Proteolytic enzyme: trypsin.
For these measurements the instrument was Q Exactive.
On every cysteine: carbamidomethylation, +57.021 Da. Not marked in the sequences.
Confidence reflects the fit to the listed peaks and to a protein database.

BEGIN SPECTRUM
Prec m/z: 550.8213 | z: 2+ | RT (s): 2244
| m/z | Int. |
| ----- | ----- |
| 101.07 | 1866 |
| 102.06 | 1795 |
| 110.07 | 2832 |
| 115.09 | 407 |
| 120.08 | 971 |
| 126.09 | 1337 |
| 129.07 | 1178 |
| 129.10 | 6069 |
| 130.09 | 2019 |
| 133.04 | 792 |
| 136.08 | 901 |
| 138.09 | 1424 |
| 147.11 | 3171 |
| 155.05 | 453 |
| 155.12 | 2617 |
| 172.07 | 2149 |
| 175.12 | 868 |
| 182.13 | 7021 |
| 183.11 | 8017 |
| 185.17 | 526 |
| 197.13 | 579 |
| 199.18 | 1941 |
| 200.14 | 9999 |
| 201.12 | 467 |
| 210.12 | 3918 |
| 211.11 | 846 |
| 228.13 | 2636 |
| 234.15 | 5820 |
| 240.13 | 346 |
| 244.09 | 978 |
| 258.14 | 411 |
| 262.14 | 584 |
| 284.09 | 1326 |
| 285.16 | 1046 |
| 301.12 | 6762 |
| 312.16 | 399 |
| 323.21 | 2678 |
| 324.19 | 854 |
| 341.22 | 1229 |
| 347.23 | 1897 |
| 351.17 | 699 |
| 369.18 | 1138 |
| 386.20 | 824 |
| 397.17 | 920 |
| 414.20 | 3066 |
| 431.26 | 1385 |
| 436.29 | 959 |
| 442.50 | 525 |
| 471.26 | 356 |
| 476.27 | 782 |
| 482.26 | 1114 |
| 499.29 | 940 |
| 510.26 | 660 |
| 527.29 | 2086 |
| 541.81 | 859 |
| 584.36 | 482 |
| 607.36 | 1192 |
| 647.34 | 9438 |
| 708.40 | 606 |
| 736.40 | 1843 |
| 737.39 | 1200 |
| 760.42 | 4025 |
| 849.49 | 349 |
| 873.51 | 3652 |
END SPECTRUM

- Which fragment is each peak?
  200.14 a2, 647.34 y6, 183.11 internal-IS-H2O, 301.12 internal-GNE, 129.10 y1-H2O, 234.15 y2, 760.42 y7, 210.12 b2-H2O, 873.51 y8, 147.11 y1, 414.20 internal-IGNE, 323.21 b3-H2O, 228.13 b2, 172.07 internal-GN, 130.09 y1-NH3, 347.23 y3, 101.07 a1, 736.40 b7-H2O, 102.06 immonium E, 341.22 b3, 737.39 b7-NH3, 607.36 b6-H2O, 285.16 internal-IGN, 244.09 internal-NE, 436.29 b4-H2O, 541.81 precursor-H2O++, 324.19 b3-NH3, 211.11 b2-NH3, 476.27 y4, 201.12 internal-IS, 849.49 b8-H2O

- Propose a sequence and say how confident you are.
  QVLIGNEISK (0.99)

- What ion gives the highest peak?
  m/z 200.14 is assigned as a2, that is, the first 2 residues (QV), charge 1+, minus CO.

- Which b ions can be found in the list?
  b2 and b3.

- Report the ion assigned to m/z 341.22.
  Peak at m/z 341.22, assigned b3: the first 3 residues (QVL), charge 1+.

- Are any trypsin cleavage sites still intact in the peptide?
  No missed sites.